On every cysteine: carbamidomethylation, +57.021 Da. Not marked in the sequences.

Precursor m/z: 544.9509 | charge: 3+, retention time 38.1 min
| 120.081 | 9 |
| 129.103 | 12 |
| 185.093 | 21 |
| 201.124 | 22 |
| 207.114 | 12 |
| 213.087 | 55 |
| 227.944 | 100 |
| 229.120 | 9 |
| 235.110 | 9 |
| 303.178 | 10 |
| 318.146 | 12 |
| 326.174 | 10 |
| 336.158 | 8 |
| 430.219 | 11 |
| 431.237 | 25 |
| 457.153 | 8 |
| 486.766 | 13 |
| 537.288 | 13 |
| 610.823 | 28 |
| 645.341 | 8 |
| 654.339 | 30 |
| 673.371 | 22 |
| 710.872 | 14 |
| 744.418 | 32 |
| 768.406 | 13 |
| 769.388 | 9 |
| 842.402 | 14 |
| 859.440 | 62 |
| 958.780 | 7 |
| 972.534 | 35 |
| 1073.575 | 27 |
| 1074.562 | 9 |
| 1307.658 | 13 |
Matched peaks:
303.178 y2+ +QR
431.237 y3+ +Q
673.371 y5+ +NK
744.418 y6+ +A
859.440 y7+ +D
430.219 y7++
972.534 y8+ +I
486.766 y8++
1073.575 y9+ +T
537.288 y9++
610.823 y10++ +F
1307.658 y11+ +S
654.339 y11++
710.872 y12++ +I
768.406 y13++ +D
213.087 b2+ +PD
326.174 b3+ +I
842.402 y7-NH3+
645.341 y11-H2O++
185.093 a2+
201.124 int. IS
207.114 int. SF-CO
229.120 int. DI
235.110 int. SF
318.146 int. SFT-H2O
336.158 int. SFT
120.081 Imm-F
Leading candidate: PDISFTIDANKQQR (confidence 0.99)
PTMs: none | Formula: C70H113N21O24 | Explained intensity: 79% | Backbone bonds with an ion: 11 of 13 | Residues the ladder does not order: N10-K11, Q13-R14

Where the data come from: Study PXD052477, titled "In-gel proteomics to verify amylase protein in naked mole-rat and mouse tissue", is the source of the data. The study's record names Mus musculus and Heterocephalus glaber. The sample: extract: in-gel tryptic digest. Protease used: trypsin. The instrument was Orbitrap Exploris 480, and the fragmentation method was HCD.